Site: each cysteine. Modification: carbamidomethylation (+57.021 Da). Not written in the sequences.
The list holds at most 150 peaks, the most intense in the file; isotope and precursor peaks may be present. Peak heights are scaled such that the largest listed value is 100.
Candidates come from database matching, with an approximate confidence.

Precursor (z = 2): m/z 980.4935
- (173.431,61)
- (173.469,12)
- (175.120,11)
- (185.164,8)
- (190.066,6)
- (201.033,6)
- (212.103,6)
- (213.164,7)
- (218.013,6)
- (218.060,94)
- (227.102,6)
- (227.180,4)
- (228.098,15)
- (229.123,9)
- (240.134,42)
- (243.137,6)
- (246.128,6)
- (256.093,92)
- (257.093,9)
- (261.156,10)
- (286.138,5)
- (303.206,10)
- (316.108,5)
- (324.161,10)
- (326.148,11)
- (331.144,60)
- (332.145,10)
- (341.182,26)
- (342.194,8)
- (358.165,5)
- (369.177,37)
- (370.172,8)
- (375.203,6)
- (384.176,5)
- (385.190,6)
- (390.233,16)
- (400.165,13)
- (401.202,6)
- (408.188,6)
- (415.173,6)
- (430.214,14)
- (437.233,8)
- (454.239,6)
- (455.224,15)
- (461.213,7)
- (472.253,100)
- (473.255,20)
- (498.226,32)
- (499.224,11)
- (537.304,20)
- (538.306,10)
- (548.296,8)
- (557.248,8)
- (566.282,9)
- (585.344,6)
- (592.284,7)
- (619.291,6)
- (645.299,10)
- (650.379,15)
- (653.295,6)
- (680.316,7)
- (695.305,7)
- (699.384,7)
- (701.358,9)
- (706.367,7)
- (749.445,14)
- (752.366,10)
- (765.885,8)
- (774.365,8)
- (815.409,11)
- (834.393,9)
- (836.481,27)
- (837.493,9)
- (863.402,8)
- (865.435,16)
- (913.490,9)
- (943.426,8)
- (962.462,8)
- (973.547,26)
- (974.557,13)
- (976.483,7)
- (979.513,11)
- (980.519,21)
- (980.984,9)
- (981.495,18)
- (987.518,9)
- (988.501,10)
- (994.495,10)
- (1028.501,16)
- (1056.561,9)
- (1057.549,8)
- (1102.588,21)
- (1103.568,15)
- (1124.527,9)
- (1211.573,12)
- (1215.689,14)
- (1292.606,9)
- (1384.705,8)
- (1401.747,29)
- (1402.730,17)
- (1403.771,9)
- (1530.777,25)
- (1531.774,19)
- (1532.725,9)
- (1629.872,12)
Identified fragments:
303.206 → y3
390.233 → y4
537.304 → y5
650.379 → y6
749.445 → y7
836.481 → y8
973.547 → y9
1102.588 → y10
1215.689 → y11
1401.747 → y13
1530.777 → y14
765.885 → y14++
1629.872 → y15
218.060 → b2
331.144 → b3
430.214 → b4
1124.527 → b10
1384.705 → y13-NH3
1292.606 → b12-H2O
190.066 → a2
286.138 → internal VEG
332.145 → b3 isotope
538.306 → y5 isotope
974.557 → y9 isotope
1531.774 → y14 isotope
Likeliest peptide: GCIVEGEIEHSVIFSGVK [99%]
Elemental formula: C86H138N22O28S
Mass error: -2.4 ppm
Intensity explained: 32%
Bonds covered: 13 of 17
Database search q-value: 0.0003
Taxon: Fusobacterium nucleatum
Precursor neutral mass: 1958.972 Da
Order not fixed by the main ion series: G1-C2, G6-E7, G16-K18

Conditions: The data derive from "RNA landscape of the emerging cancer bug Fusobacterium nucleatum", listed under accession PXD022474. This one is from Fusobacterium nucleatum subsp. nucleatum ATCC 23726. Cleaved with trypsin. Spectra were recorded on Orbitrap Fusion using HCD fragmentation.